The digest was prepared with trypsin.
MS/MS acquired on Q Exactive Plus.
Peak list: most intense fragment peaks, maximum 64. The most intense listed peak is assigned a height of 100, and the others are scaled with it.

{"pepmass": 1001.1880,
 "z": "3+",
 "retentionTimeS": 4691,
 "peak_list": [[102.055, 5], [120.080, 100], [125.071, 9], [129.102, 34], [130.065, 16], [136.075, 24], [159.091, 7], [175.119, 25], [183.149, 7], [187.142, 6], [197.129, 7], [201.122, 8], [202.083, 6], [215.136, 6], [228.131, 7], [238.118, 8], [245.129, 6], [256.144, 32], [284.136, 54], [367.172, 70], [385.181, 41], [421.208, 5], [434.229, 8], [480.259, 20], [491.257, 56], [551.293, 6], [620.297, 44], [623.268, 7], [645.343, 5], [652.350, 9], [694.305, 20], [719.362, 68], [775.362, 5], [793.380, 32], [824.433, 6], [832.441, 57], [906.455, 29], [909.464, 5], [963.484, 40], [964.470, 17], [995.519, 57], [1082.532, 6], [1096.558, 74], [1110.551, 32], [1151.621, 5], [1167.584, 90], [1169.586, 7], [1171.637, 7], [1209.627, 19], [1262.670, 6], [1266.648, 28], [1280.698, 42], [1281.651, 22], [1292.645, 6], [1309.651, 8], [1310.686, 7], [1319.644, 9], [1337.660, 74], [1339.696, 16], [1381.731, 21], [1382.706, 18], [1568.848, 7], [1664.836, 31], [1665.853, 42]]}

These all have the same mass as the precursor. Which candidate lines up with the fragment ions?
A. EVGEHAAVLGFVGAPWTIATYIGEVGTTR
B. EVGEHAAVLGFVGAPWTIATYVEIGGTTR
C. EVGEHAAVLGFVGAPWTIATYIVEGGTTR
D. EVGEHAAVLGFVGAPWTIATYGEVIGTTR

It is C, EVGEHAAVLGFVGAPWTIATYIVEGGTTR.

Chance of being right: 99%
Matched peaks:
- 120.080: Imm-F
- 1167.584: y11
- 1096.558: y10
- 1337.660: b14
- 367.172: PWT-H2O internal
- 719.362: y7
- 995.519: y9
- 832.441: y8
- 491.257: y5
- 284.136: PW internal
- 620.297: y6
- 1280.698: y12
- 1665.853: y15 M+1
- 385.181: PWT internal
- 963.484: b10
- 793.380: b8
- 256.144: PW-CO internal
- 1110.551: b11
- 1664.836: y15
- 906.455: b9
- 1266.648: b13
- 175.119: y1
- 136.075: Imm-Y
- 1381.731: y13
- 694.305: b7
- 1209.627: b12
- 1319.644: b14-H2O
- 201.122: a2
- 434.229: y4
- 228.131: VGA internal
- 197.129: TI-H2O internal
- 159.091: Imm-W
- 623.268: b6
- 187.142: TI-CO internal
- 1262.670: y12-H2O
- 215.136: TI internal
- 824.433: y15-NH3^2
- 775.362: b8-H2O
- 102.055: a1